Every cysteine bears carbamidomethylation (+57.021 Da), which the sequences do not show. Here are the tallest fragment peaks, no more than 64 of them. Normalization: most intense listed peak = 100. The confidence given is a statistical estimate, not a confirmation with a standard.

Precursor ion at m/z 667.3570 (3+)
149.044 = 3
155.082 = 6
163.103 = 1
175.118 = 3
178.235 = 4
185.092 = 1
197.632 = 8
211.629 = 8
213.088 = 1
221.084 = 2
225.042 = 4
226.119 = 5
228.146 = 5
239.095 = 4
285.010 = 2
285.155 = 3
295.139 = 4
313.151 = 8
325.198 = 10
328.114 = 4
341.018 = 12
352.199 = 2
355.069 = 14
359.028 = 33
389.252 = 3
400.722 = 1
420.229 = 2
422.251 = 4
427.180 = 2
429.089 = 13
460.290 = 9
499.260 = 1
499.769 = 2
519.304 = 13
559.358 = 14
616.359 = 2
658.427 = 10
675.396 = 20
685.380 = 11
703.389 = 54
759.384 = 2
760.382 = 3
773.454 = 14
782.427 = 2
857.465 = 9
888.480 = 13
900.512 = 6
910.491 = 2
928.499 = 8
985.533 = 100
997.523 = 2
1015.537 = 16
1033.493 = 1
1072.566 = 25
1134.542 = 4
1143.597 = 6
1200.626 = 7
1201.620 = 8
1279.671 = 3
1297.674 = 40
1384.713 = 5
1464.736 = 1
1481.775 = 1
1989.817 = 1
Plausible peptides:
1. RAPPPPSPGASPDDVVATLR (99%)
Elemental formula: C87H142N26O28 | Calculated mass: 1999.0487 Da | Mass error: +0.2 ppm | Intensity explained: 80% | Bond coverage: 17 of 19 | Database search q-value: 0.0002 | From protein: non-specific serine/threonine protein kinase (LOC113492874, A0A7E5VDN2) | Position in protein: 682-701 | Taxon: Trichoplusia ni
Identified fragments: {"985.533": "y9", "703.389": "b7", "1297.674": "y13", "1072.566": "y10", "675.396": "a7", "1015.537": "b11", "559.358": "y5", "773.454": "y7", "519.304": "b5", "888.480": "y8", "685.380": "b7-H2O", "325.198": "b3", "658.427": "y6", "460.290": "y4", "857.465": "b9", "211.629": "b4 2+", "1201.620": "y12 13C", "313.151": "int. SPGA", "928.499": "b10", "1200.626": "y12", "1143.597": "y11", "155.082": "int. PG", "900.512": "a10", "228.146": "b2", "226.119": "int. PGA", "1384.713": "y14", "422.251": "b4", "328.114": "int. PDD", "1279.671": "y13-H2O", "175.118": "y1", "389.252": "y3", "427.180": "int. PDDV", "997.523": "b11-H2O", "352.199": "b7 2+", "420.229": "b9-H2O 2+", "910.491": "b10-H2O", "782.427": "b8-H2O", "616.359": "b6", "1481.775": "y15", "213.088": "int. PD", "1464.736": "y15-NH3", "400.722": "b8 2+", "185.092": "int. PS", "163.103": "b3 2+", "499.260": "b11-H2O 2+"}

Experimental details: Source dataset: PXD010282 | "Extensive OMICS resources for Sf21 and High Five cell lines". Species in the dataset: Spodoptera frugiperda and Trichoplusia ni. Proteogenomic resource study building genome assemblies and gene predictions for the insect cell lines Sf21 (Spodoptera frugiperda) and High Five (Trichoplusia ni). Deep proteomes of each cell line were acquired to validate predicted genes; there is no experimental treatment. Sample details: strain: High Five; material: cells; extract: tryptic peptides, high pH reversed-phase prefractionated; method: MaxQuant Andromeda peak list, HCD FTMS. Cleavage enzyme: trypsin. Fragments with a clear isotope pattern were recalculated as singly charged ions.